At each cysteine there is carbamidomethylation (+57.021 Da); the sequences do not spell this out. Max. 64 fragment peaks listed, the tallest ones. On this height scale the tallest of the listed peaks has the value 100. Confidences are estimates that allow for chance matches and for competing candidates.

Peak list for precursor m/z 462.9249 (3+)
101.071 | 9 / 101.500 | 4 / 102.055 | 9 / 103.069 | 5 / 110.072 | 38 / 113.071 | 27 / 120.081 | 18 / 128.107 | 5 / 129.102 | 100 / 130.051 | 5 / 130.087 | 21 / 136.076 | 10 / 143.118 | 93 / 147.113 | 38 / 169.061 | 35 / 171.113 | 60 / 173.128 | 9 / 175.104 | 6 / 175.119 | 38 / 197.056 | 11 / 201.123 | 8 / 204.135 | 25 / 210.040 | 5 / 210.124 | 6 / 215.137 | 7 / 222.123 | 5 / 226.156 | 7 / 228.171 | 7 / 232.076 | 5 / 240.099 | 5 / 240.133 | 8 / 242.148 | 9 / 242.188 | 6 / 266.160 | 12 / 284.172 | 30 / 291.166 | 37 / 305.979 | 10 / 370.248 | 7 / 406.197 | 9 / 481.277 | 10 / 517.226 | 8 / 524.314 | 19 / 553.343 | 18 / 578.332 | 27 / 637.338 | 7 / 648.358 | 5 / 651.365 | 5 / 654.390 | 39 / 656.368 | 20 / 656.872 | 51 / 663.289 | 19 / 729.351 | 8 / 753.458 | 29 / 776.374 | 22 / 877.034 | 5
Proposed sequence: IKQIQLEQDSGK
Certainty: 99%
Not ruled out: none in contention
Molecular formula: C59H103N17O21; Mass error: +1.0 ppm; Matched intensity: 31%; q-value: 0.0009; From protein: Glutamyl-tRNA(Gln) amidotransferase subunit B, mitochondrial (GATB, O75879)
Fragment matches:
* 129.102 = y1-H2O
* 147.113 = y1
* 291.166 = y3
* 204.135 = y2
* 776.374 = y7
* 130.087 = y1-NH3
* 663.289 = y6
* 406.197 = y4
* 101.071 = immonium Q
* 102.055 = immonium E
* 517.226 = y5-NH3
* 370.248 = b3
* 637.338 = y11^2
* 242.188 = b2

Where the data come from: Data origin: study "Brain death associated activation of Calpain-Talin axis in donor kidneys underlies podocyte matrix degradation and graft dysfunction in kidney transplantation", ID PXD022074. Sample source (organism): Homo sapiens. Sample details: run type: fraction series; material: kidney cortex biopsy, pooled; fraction: gel slice 13. Cleavage enzyme: trypsin. Spectra from Q Exactive HF.